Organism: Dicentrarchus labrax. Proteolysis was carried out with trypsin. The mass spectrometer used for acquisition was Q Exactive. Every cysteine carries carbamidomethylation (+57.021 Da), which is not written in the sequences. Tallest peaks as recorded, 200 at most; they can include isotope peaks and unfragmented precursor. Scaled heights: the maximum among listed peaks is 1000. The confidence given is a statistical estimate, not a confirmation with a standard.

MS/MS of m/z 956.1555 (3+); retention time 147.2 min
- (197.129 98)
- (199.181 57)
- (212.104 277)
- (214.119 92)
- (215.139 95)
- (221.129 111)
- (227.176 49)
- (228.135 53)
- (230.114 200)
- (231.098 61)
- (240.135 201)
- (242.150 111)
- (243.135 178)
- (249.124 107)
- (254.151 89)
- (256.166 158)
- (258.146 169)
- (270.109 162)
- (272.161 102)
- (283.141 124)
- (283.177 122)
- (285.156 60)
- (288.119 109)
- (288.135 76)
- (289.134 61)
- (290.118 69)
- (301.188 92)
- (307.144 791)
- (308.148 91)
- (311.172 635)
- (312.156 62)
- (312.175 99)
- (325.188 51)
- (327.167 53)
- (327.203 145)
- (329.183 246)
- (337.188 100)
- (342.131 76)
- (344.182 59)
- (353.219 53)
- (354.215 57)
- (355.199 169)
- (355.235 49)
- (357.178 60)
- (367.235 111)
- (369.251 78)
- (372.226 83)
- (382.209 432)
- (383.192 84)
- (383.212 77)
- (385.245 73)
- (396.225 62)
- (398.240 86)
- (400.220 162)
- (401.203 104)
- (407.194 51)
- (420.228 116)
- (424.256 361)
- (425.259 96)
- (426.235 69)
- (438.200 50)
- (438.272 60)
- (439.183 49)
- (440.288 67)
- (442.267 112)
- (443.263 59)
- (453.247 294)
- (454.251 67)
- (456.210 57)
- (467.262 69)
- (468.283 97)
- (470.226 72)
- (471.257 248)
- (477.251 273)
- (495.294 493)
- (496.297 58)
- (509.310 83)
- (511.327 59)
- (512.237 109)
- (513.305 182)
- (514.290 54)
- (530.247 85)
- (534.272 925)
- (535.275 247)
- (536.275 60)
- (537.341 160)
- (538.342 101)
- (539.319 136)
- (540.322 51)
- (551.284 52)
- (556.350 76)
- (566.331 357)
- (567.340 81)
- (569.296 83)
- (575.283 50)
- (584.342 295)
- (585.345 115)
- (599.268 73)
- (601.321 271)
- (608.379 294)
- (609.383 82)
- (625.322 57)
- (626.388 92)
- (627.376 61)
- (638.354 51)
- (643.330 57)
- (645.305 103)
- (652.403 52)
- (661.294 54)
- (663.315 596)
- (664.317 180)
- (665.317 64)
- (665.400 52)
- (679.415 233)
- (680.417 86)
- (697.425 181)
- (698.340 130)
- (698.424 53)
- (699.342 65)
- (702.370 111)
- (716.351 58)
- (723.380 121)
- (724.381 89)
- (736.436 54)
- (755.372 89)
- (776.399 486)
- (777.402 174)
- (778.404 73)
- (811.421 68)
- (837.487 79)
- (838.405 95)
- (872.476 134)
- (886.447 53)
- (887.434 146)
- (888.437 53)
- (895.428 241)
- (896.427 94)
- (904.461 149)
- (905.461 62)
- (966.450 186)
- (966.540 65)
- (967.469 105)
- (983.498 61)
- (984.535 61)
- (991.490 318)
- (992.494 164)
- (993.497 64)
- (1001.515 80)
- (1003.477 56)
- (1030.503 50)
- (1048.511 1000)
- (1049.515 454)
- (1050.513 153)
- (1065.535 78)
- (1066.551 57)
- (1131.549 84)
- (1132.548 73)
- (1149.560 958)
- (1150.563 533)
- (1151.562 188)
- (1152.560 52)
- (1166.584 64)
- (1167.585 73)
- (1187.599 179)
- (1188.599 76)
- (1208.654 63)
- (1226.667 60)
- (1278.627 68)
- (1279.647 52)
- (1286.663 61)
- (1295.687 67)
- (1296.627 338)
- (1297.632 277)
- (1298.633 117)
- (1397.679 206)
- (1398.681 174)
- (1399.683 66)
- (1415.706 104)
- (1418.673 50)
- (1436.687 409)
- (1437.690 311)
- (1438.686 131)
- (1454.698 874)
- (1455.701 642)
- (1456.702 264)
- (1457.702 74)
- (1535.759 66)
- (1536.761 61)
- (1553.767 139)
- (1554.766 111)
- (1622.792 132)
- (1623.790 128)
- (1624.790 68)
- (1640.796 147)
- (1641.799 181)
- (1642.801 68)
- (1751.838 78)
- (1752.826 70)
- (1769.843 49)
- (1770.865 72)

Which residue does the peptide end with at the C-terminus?
K, that is, lysine.

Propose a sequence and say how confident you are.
{"AASVAALLGTELESVGTFTGSQLEGGICK": 0.99}

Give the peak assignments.
- internal LL-CO, 199.181
- b3-H2O, 212.104
- internal EL-CO, 215.139
- internal TF-CO, 221.129
- internal LL, 227.176
- internal GGI, 228.135
- b3, 230.114
- internal TE, 231.098
- internal ASV-H2O, 240.135
- internal QL, 242.150
- internal EL, 243.135
- internal TF, 249.124
- internal AAL, 256.166
- internal ASV, 258.146
- internal GTE-H2O, 270.109
- internal GTE, 288.119
- y2-H2O, 289.134
- y2-NH3, 290.118
- a4, 301.188
- y2, 307.144
- y2 M+1, 308.148
- b4-H2O, 311.172
- b4-H2O M+1, 312.175
- b4, 329.183
- internal TEL, 344.182
- internal VAAL, 355.235
- internal LEGG, 357.178
- internal AALL, 369.251
- a5, 372.226
- b5-H2O, 382.209
- b5-H2O M+1, 383.212
- b5, 400.220
- internal LGTE, 401.203
- internal GTFT, 407.194
- y3, 420.228
- a6, 443.263
- b6-H2O, 453.247
- b6-H2O M+1, 454.251
- b6, 471.257
- y4, 477.251
- y5, 534.272
- y5 M+1, 535.275
- y5 M+2, 536.275
- a7, 556.350
- b7-H2O, 566.331
- y11²⁺, 575.283
- b7, 584.342
- b7 M+1, 585.345
- y6-H2O, 645.305
- y6, 663.315
- y6 M+1, 664.317
- y6 M+2, 665.317
- b8-H2O, 679.415
- b8-H2O M+1, 680.417
- b8, 697.425
- b8 M+1, 698.424
- b9-H2O, 736.436
- y7, 776.399
- y7 M+1, 777.402
- y7 M+2, 778.404
- b10-H2O, 837.487
- y8-H2O, 886.447
- y8-NH3, 887.434
- y8-NH3 M+1, 888.437
- y8, 904.461
- y8 M+1, 905.461
- b11, 984.535
- y9, 991.490
- y9 M+1, 992.494
- y9 M+2, 993.497
- y10-H2O, 1030.503
- y10, 1048.511
- y10 M+1, 1049.515
- y10 M+2, 1050.513
- y11-H2O, 1131.549
- y11-H2O M+1, 1132.548
- y11, 1149.560
- y11 M+1, 1150.563
- y11 M+2, 1151.562
- y11 M+3, 1152.560
- b13-H2O, 1208.654
- b13, 1226.667
- y12-H2O, 1278.627
- b14-H2O, 1295.687
- y12, 1296.627
- y12 M+1, 1297.632
- y12 M+2, 1298.633
- y13, 1397.679
- y13 M+1, 1398.681
- y13 M+2, 1399.683
- y14-H2O, 1436.687
- y14-H2O M+1, 1437.690
- y14-H2O M+2, 1438.686
- y14, 1454.698
- y14 M+1, 1455.701
- y14 M+2, 1456.702
- y14 M+3, 1457.702
- y15-H2O, 1535.759
- y15-H2O M+1, 1536.761
- y15, 1553.767
- y15 M+1, 1554.766
- y16-H2O, 1622.792
- y16-H2O M+1, 1623.790
- y16-H2O M+2, 1624.790
- y16, 1640.796
- y16 M+1, 1641.799
- y16 M+2, 1642.801
- y17-H2O, 1751.838
- y17-H2O M+1, 1752.826
- y17, 1769.843
Probable co-eluting peptide: GLTLIEVWEGLTPEDIK, charge 2, m/z 957.02; its peaks: b3 272.161, b4 385.245, y5 601.321, b6 627.376, y6 702.370, y8 872.476, y9 1001.515, y10 1187.599, y11 1286.663, y12 1415.706